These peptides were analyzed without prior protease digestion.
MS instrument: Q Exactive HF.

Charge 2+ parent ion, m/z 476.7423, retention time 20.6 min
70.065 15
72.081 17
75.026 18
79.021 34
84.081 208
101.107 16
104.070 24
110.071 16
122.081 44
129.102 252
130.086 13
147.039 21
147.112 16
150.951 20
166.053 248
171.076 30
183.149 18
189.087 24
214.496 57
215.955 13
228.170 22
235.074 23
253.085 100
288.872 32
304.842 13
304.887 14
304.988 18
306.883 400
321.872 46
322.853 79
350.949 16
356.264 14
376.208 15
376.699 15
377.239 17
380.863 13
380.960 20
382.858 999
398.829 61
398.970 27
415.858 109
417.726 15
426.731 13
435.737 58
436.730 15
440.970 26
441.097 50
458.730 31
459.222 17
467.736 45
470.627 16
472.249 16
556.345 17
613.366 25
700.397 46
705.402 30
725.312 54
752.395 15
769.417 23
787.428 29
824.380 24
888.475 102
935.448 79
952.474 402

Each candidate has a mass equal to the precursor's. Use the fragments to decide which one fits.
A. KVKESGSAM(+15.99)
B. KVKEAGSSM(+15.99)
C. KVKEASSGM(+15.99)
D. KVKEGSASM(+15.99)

Pick B, KVKEAGSSM(+15.99). Totals of matched b and y ions: 6 for A, 10 for B, 7 for C and 8 for D.

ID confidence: 0.99
Ion assignments:
166.053,y1
253.085,y2
725.312,y7
824.380,y8
228.170,b2
356.264,b3
556.345,b5
613.366,b6
700.397,b7
787.428,b8
189.087,y2-CH4SO
235.074,y2-H2O
769.417,b8-H2O
101.107,a1
467.736,precursor-H2O^2
952.474,precursor
72.081,immonium V
84.081,immonium K-NH3